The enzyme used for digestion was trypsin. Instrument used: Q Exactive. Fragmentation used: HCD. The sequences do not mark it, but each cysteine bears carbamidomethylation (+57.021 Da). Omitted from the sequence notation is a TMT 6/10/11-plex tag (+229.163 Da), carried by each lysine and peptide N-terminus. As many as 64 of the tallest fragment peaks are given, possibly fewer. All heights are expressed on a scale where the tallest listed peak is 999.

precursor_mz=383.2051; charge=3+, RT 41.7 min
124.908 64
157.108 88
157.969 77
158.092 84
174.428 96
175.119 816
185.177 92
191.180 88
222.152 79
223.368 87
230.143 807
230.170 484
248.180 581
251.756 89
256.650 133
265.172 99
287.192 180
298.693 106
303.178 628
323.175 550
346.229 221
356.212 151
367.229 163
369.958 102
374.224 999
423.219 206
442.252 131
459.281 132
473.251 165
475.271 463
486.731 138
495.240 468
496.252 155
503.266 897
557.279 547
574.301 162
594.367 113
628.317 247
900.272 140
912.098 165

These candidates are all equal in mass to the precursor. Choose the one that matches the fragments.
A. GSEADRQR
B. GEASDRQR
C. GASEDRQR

Select A (GSEADRQR). Per candidate, the matched b and y ions number 10 for A, 7 for B and 7 for C.

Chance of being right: 99%
Annotated peaks: 157.108 = y1-H2O; 158.092 = y1-NH3; 175.119 = y1; 230.143 = y3(2+); 230.170 = tag ion; 287.192 = b1; 303.178 = y2; 323.175 = y5(2+); 346.229 = a2; 356.212 = b2-H2O; 374.224 = b2; 423.219 = b6(2+); 442.252 = y3-NH3; 459.281 = y3; 475.271 = a3; 503.266 = b3; 557.279 = y4-NH3; 574.301 = b4; 628.317 = y5-NH3